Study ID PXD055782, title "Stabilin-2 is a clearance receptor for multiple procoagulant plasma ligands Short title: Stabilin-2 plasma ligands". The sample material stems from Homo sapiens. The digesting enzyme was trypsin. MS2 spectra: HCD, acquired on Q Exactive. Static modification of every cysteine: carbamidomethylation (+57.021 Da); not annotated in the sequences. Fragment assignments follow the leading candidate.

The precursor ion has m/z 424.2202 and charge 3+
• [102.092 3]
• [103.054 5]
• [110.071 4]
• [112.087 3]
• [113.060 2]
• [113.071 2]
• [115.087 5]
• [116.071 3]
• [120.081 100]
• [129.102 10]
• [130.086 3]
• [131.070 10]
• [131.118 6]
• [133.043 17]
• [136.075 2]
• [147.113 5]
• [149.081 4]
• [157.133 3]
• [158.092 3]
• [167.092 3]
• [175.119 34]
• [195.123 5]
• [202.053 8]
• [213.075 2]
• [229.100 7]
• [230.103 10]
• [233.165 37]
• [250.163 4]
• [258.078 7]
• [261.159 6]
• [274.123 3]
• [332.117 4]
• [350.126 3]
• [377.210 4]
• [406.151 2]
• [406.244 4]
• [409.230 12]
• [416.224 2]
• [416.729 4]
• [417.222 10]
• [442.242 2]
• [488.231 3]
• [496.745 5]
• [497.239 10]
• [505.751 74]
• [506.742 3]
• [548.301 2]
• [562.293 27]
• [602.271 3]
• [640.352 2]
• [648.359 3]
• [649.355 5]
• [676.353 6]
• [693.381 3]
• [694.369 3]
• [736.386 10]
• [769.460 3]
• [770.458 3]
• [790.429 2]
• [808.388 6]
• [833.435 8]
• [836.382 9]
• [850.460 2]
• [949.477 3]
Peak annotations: y1+ +R at 175.119, y3+ +PH at 409.230, y6++ +STR at 377.210, y7+ +P at 850.460, y8++ +C at 505.751, y9++ +L at 562.293, b2+ +FL at 261.159, y1-NH3+ at 158.092, y4-NH3+ at 548.301, y5-NH3+ at 649.355, y6-NH3+ at 736.386, y7-NH3+ at 833.435, y7-H2O++ at 416.729, y7-NH3++ at 417.222, y8-H2O++ at 496.745, y8-NH3++ at 497.239, a2+ at 233.165, int. LC at 274.123, int. PSTR at 442.242, int. PSTRPH at 676.353, immonium H at 110.071, immonium R-NH3 at 112.087, immonium F at 120.081, immonium C(cam) at 133.043
Best candidate: FLCPSTRPHR - 99%
Calculated monoisotopic mass: 1269.6401 Da; Precursor error: -1.0 ppm; Matched intensity: 70%; Bonds covered: 6 of 9; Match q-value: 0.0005; From protein: Low-density lipoprotein receptor-related protein 1B (LRP1B, Q9NZR2); Protein positions: 3713-3722; Species: Homo sapiens; Measured neutral mass: 1269.639 Da; Stretches of unproven order: S5-R7, P8-H9